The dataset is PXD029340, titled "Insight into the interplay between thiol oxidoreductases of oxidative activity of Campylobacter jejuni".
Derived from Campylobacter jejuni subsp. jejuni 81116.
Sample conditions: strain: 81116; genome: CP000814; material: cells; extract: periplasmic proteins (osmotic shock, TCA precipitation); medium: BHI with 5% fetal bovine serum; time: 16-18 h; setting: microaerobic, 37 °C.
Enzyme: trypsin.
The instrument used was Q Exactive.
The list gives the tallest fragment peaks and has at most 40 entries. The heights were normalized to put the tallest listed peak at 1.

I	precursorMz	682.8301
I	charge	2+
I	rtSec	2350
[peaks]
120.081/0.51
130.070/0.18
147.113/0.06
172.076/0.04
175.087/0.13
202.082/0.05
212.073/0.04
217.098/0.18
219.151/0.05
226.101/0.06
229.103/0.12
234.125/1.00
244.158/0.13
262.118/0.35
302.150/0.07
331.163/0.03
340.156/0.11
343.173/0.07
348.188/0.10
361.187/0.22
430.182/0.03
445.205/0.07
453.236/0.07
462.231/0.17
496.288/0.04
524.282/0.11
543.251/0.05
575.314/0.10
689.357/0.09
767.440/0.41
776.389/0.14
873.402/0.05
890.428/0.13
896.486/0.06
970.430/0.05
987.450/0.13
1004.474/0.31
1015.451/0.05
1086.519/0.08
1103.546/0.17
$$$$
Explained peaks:
147.113  y1
348.188  y3
462.231  y4
575.314  y5
689.357  y6
776.389  y7
890.428  y8
1004.474  y9
1103.546  y10
262.118  b2
361.187  b3
331.163  y3-NH3
445.205  y4-NH3
873.402  y8-NH3
987.450  y9-NH3
1086.519  y10-NH3
343.173  b3-H2O
234.125  a2
202.082  int NS
120.081  Imm-F
Peptide call: NFVNNSNLNNSK
P(correct): 99%
Chemical formula: C56H89N19O21
Calculated mass: 1363.6480 Da
Share of listed intensity explained: 66%
Cleavages seen: 9 of 11
Protein: Major outer membrane protein (porA, P80672)
Position in protein: 50-61
Protein's organism: Campylobacter jejuni
Precursor neutral mass: 1363.646 Da